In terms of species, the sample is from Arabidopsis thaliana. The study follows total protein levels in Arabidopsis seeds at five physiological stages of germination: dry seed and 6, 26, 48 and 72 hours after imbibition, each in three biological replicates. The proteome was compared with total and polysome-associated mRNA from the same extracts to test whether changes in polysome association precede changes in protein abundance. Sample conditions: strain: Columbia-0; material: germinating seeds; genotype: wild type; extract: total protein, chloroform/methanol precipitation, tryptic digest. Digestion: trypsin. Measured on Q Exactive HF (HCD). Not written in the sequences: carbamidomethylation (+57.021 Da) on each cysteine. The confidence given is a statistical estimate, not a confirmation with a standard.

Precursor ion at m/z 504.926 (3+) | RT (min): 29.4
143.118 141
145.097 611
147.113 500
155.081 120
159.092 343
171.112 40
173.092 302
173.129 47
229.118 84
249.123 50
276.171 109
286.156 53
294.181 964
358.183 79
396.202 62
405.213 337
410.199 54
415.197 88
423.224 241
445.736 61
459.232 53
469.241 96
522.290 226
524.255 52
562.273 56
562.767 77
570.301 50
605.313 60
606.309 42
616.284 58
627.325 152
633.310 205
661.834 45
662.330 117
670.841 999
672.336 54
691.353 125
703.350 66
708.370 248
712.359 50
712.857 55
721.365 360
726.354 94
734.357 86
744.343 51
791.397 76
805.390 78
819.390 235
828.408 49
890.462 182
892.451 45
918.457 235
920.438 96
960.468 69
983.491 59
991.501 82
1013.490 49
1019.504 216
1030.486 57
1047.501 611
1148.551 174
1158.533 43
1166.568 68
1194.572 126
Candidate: ATSNRFQWVEFK [99%]
Chemical formula: C70H101N19O19
Theoretical neutral mass: 1511.7521 Da
Matched intensity: 61%
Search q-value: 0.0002
Order taken from the database: F6-Q7
Fragment matches:
670.841  y10++
294.181  y2
145.097  a2
147.113  y1
721.365  y11++
159.092  W immonium
405.213  y3-H2O
173.092  b2
708.370  y5
423.224  y3
522.290  y4
627.325  y9++
155.081  b2-H2O
662.330  y10-NH3++
276.171  y2-H2O
415.197  internal WVE
229.118  internal VE
358.183  internal SNR
805.390  b7
983.491  y7
712.857  y11-NH3++
286.156  internal WV
459.232  internal TSNR
712.359  y11-H2O++
570.301  y8++
661.834  y10-H2O++